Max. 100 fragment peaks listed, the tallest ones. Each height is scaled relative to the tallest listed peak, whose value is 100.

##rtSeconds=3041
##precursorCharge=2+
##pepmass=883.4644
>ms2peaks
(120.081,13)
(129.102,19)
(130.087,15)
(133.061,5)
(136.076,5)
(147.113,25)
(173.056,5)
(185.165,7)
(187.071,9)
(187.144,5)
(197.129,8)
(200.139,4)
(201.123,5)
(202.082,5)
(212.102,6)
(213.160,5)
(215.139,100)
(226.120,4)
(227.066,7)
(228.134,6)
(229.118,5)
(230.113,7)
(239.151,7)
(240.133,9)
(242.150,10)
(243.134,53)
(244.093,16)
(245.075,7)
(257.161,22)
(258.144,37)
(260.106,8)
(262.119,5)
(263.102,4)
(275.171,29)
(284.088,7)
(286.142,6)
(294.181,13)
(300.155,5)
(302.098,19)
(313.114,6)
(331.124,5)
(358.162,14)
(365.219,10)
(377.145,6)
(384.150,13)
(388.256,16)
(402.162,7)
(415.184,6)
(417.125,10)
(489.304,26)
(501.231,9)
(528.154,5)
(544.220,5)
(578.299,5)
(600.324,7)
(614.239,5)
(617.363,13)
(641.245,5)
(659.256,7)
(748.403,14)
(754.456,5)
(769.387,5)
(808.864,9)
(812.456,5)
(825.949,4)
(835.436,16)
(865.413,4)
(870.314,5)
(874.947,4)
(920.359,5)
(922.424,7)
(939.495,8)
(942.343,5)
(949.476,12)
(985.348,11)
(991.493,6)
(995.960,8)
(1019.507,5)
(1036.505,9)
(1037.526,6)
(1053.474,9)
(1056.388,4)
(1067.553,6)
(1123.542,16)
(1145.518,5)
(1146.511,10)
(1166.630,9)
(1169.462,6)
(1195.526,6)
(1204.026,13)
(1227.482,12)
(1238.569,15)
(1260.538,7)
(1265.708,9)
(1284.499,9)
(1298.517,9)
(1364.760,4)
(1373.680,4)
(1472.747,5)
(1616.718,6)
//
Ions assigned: 120.081 [immonium F]; 129.102 [y1-H2O]; 130.087 [y1-NH3]; 147.113 [y1]; 227.066 [b2-NH3]; 244.093 [b2]; 294.181 [y2]; 313.114 [b3-H2O]; 331.124 [b3]; 365.219 [y3]; 384.150 [b4-H2O]; 402.162 [b4]; 501.231 [b5]; 769.387 [y7]; 825.949 [y16^2]; 874.947 [precursor-NH3^2]; 939.495 [y9]; 1067.553 [y10]; 1166.630 [y11]; 1364.760 [y13]; 1472.747 [b15]
Hits:
- DQSAVVVQGLPEGVAFK + a sodium ion in place of a proton (+21.982 Da) (site open): strong
Protein match: General transcription factor II-I (GTF2I, P78347)
Taxon: Homo sapiens

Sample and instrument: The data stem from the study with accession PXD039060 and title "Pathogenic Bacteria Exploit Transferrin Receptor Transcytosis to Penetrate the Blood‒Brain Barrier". Species of origin: Homo sapiens. The sample: strain: HBMEC (human brain microvascular endothelial cells). Proteins were subjected to digestion with trypsin. Note that the data were acquired on Q Exactive HF with HCD fragmentation.